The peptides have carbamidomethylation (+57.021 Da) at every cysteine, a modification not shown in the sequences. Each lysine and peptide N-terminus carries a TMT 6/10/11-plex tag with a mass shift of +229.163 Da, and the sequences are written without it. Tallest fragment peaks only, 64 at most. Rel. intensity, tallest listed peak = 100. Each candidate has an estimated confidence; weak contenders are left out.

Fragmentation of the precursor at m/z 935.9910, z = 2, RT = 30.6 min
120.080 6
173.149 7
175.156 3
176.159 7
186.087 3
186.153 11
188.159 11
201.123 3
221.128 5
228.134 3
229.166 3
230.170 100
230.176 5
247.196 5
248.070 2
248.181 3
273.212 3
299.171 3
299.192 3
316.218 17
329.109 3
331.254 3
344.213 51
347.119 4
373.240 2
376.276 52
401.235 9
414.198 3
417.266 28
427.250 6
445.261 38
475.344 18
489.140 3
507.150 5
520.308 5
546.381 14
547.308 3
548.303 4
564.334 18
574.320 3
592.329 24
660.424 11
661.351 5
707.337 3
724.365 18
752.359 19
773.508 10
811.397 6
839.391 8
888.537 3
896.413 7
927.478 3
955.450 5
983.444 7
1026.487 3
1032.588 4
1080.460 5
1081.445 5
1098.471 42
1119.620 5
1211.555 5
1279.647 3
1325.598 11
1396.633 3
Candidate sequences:
* NTFCSGSDLNAVK (confident)
Calculated mass: 1869.9660 Da; Share of listed intensity explained: 83%; Cleavages seen: 12 of 12; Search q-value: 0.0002; Protein: Ethylmalonyl-CoA decarboxylase (Echdc1, Q6AYG5); Position in protein: 101-113; Observed mass: 1869.967 Da; Order taken from the database: none
Fragment ions: imm. F = 120.080; NA internal = 186.087; LN internal = 228.134; tag ion = 230.170; CS internal = 248.070; LNA internal = 299.171; a1 = 316.218; b1 = 344.213; SGSD internal = 347.119; y1 = 376.276; DLNA internal = 414.198; a2 = 417.266; b2-18 = 427.250; b2 = 445.261; y2 = 475.344; y3 = 546.381; a3 = 564.334; b3-18 = 574.320; b3 = 592.329; y4 = 660.424; a4 = 724.365; b4 = 752.359; y5 = 773.508; a5 = 811.397; b5 = 839.391; y6 = 888.537; b6 = 896.413; precursor-17^2 = 927.478; a7 = 955.450; b7 = 983.444; y8 = 1032.588; b8-18 = 1080.460; b8-17 = 1081.445; b8 = 1098.471; y9 = 1119.620; b9 = 1211.555; y10 = 1279.647; b10 = 1325.598; b11 = 1396.633

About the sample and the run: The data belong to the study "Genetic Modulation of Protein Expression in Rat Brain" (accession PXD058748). Organism of origin: Rattus norvegicus. Sample details: material: whole brain. Proteolysis was carried out with trypsin. Spectra were acquired by HCD fragmentation; the instrument was Orbitrap Fusion.